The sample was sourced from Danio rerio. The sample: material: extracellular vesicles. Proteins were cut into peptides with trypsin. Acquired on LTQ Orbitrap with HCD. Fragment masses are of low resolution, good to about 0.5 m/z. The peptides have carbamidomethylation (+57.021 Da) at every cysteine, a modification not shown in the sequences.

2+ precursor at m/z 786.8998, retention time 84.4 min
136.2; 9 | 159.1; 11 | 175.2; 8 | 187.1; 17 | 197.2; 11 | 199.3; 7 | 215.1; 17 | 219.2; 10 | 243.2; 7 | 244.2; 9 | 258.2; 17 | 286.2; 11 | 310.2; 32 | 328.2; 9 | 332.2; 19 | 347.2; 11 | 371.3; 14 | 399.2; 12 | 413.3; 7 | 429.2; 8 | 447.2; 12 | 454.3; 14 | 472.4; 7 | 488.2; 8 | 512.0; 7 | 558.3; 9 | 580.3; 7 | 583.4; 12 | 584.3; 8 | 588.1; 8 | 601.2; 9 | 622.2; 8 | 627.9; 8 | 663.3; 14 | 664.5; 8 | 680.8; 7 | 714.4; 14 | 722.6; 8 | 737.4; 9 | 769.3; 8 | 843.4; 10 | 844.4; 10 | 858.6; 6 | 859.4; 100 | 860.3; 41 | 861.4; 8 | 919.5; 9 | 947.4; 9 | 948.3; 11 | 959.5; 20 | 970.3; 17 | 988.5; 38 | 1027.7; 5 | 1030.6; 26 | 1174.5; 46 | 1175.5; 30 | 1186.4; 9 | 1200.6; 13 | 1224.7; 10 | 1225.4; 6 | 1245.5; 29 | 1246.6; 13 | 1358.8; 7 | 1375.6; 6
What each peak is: y4 = 332.2, y5 +D = 447.2, y7 +TD = 663.3, y9 +PV = 859.4, y10 +E = 988.5, y11 +W = 1174.5, y12 +A = 1245.5, y13 +I = 1358.8, b2 +IT = 215.1, b3 +I = 328.2, b4 +A = 399.2, b6 +WE = 714.4, y3-NH3 = 258.2, y5-H2O = 429.2, b2-H2O = 197.2, b3-H2O = 310.2, a2 = 187.1, a4 = 371.3, imm(W) = 159.1, y7 13C = 664.5, y9 13C = 860.3, y11 13C = 1175.5, y12 13C = 1246.6
Interpretation: ITIAWEPVTDDGGAK (prob. 0.99)
Molecular formula: C70H109N17O24; Calculated monoisotopic mass: 1571.7831 Da; Cleavages seen: 8 of 14; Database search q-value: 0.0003; Species: Danio rerio; Observed mass: 1571.785 Da; Residues whose order the peaks leave open: I1-T2, P7-V8, T9-D10, G12-K15